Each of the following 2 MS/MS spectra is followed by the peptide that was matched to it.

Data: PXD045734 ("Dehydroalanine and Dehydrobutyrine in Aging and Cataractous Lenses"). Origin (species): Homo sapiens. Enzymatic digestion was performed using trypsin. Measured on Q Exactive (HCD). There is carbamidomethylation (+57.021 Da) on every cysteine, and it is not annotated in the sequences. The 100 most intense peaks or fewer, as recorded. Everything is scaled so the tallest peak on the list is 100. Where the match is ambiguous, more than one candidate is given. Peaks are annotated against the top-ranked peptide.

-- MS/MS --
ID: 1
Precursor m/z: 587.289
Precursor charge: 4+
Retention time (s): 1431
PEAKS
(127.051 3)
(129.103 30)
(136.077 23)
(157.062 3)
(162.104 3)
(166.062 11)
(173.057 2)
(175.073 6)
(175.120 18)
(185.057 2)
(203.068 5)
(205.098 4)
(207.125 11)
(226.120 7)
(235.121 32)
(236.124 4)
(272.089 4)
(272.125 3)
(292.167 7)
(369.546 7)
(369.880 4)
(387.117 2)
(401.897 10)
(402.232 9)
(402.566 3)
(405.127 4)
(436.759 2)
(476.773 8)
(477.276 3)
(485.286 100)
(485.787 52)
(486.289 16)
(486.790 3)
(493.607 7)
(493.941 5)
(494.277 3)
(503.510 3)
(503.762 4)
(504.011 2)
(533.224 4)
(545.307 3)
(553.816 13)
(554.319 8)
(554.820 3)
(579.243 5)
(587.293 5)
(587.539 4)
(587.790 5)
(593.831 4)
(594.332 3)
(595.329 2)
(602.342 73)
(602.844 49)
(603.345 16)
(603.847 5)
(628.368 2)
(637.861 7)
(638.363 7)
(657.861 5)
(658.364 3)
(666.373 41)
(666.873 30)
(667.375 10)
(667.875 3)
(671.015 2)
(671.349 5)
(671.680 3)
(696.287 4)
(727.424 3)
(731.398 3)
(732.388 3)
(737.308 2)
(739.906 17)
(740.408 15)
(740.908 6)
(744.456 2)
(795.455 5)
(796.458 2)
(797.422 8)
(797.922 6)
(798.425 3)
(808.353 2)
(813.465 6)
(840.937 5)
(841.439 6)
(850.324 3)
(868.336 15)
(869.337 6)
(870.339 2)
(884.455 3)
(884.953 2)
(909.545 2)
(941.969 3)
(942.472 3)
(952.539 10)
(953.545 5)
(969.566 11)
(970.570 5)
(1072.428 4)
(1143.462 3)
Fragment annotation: 136.077 = imm(Y), 157.062 = internal SS-H2O, 173.057 = b2, 175.073 = internal SS, 175.120 = y1, 185.057 = internal DS-H2O, 203.068 = internal DS, 205.098 = internal FG, 207.125 = internal PH-CO, 226.120 = internal PQ, 235.121 = internal PH, 236.124 = internal PH 13C, 292.167 = internal YK, 369.546 = y9^3+, 369.880 = y9^3+ 13C, 401.897 = y10^3+, 402.232 = y10^3+ 13C, 402.566 = y10^3+ 13C2, 405.127 = internal DSSD, 436.759 = y7^2+, 476.773 = y8-NH3^2+, 477.276 = y8-NH3^2+ 13C, 485.286 = y8^2+, 485.787 = y8^2+ 13C, 486.289 = y8^2+ 13C2, 486.790 = y8^2+ 13C3, 493.607 = y13^3+, 493.941 = y13^3+ 13C, 494.277 = y13^3+ 13C2, 503.510 = y18^4+, 503.762 = y18^4+ 13C, 504.011 = y18^4+ 13C2, 545.307 = y9-NH3^2+, 553.816 = y9^2+, 554.319 = y9^2+ 13C, 554.820 = y9^2+ 13C2, 579.243 = b5, 587.293 = prec^4+, 587.539 = prec^4+ 13C, 587.790 = prec^4+ 13C2, 593.831 = y10-NH3^2+, 594.332 = y10-NH3^2+ 13C, 602.342 = y10^2+, 602.844 = y10^2+ 13C, 603.345 = y10^2+ 13C2, 603.847 = y10^2+ 13C3, 637.861 = y11^2+, 638.363 = y11^2+ 13C, 657.861 = y12-NH3^2+, 658.364 = y12-NH3^2+ 13C, 666.373 = y12^2+, 666.873 = y12^2+ 13C, 667.375 = y12^2+ 13C2, 667.875 = y12^2+ 13C3, 671.015 = y18^3+, 671.349 = y18^3+ 13C, 671.680 = y18^3+ 13C2, 727.424 = y6-NH3, 731.398 = y13-NH3^2+, 739.906 = y13^2+, 740.408 = y13^2+ 13C, 740.908 = y13^2+ 13C2, 744.456 = y6, 797.422 = y14^2+, 797.922 = y14^2+ 13C, 798.425 = y14^2+ 13C2, 840.937 = y15^2+, 841.439 = y15^2+ 13C, 850.324 = b8-H2O, 868.336 = b8, 869.337 = b8 13C, 870.339 = b8 13C2, 884.455 = y16^2+, 884.953 = y16^2+ 13C, 941.969 = y17^2+, 942.472 = y17^2+ 13C, 952.539 = y8-NH3, 953.545 = y8-NH3 13C, 969.566 = y8, 970.570 = y8 13C, 1072.428 = b10, 1143.462 = b11
Candidate sequences: {"GDYKDSSDFGAPHPQVQSVRR": 0.99}

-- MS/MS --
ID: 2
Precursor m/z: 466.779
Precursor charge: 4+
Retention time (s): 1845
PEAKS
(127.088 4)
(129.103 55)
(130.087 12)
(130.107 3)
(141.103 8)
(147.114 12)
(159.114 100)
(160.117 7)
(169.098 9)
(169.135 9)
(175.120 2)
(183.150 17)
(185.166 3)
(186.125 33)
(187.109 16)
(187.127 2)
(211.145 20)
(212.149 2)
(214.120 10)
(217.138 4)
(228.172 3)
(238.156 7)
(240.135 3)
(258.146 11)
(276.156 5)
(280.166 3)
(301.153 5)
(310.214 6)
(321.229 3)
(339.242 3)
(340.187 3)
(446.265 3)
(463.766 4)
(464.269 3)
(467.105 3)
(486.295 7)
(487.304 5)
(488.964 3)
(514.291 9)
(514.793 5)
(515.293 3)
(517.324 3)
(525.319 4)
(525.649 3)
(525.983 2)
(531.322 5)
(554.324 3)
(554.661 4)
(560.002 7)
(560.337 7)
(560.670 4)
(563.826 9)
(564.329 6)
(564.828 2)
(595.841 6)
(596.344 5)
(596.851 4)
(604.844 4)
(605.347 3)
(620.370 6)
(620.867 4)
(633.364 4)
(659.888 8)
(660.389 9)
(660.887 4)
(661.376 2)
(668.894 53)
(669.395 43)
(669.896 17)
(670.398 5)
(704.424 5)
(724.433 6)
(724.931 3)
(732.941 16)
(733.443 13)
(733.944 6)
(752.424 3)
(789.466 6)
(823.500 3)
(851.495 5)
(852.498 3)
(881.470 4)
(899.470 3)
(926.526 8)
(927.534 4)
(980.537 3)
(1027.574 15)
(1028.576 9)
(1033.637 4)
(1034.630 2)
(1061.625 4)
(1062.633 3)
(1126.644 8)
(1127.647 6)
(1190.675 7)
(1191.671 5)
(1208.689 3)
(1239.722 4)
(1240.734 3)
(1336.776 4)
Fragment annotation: 129.103 = y1-H2O, 130.087 = y1-NH3, 130.107 = y1-H2O 13C, 147.114 = y1, 159.114 = a2, 160.117 = a2 13C, 169.098 = b2-H2O, 183.150 = internal PL-CO, 186.125 = internal VN-CO, 187.109 = b2, 187.127 = internal VN-CO 13C, 211.145 = internal PL, 212.149 = internal PL 13C, 214.120 = internal VN, 228.172 = internal VK, 258.146 = y2-H2O, 276.156 = y2, 301.153 = b3, 310.214 = internal PLV, 339.242 = internal KPL, 340.187 = internal PLE, 446.265 = y11^3+, 463.766 = y7^2+, 464.269 = y7^2+ 13C, 486.295 = y4, 488.964 = y12^3+, 514.291 = y8^2+, 514.793 = y8^2+ 13C, 515.293 = y8^2+ 13C2, 560.002 = y14^3+, 560.337 = y14^3+ 13C, 560.670 = y14^3+ 13C2, 563.826 = y9^2+, 564.329 = y9^2+ 13C, 564.828 = y9^2+ 13C2, 620.370 = y10^2+, 620.867 = y10^2+ 13C, 633.364 = y5, 659.888 = y11-H2O^2+, 660.389 = y11-H2O^2+ 13C, 660.887 = y11-H2O^2+ 13C2, 668.894 = y11^2+, 669.395 = y11^2+ 13C, 669.896 = y11^2+ 13C2, 670.398 = y11^2+ 13C3, 704.424 = internal PLVTHR, 724.433 = y12-NH3^2+, 724.931 = y12-NH3^2+ 13C, 732.941 = y12^2+, 733.443 = y12^2+ 13C, 733.944 = y12^2+ 13C2, 789.466 = y6, 926.526 = y7, 927.534 = y7 13C, 1027.574 = y8, 1028.576 = y8 13C, 1126.644 = y9, 1127.647 = y9 13C, 1239.722 = y10, 1240.734 = y10 13C, 1336.776 = y11
Candidate sequences: {"SVNVKPLVTHRFPLEK": 0.99}